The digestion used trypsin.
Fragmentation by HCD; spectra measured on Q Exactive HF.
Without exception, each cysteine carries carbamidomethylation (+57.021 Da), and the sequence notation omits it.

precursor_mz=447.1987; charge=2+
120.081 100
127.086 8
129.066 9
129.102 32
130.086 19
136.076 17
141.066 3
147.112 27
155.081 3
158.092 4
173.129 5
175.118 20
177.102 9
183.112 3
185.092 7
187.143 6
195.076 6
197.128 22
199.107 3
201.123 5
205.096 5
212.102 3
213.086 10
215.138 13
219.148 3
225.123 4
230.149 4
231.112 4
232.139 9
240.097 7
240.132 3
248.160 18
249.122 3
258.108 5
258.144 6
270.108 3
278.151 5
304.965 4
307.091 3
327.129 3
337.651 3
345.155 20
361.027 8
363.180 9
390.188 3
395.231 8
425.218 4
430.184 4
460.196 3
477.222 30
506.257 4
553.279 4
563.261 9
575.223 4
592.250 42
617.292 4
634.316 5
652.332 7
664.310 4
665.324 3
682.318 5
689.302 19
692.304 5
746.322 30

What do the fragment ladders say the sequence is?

The precursor appears at m/z 447.1987 with charge 2+; its neutral mass is 892.383 Da.

y ions in order from the C-terminus, measured from water plus a proton (19.018):
y1 175.118: +156.100 = R
y2 232.139: +57.021 = G
y3 363.180: +131.041 = M
y4 477.222: +114.042 = N
y5 592.250: +115.028 = D
y6 689.302: +97.052 = P
y7 746.322: +57.020 = G
End of the y ladder to MH+: 147.07 = F

matched_peptide = FGPDNMGR; calculated_mass = 892.386 Da.

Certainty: very strong
Annotated peaks: 120.081 -> Imm-F, 127.086 -> int(GP-CO), 155.081 -> int(GP), 158.092 -> y1-NH3, 175.118 -> y1, 177.102 -> a2, 185.092 -> int(PD-CO), 205.096 -> b2, 213.086 -> int(PD), 232.139 -> y2, 270.108 -> int(GPD), 327.129 -> int(PDN), 345.155 -> y6++, 363.180 -> y3, 460.196 -> y4-NH3, 477.222 -> y4, 575.223 -> y5-NH3, 592.250 -> y5, 689.302 -> y6, 746.322 -> y7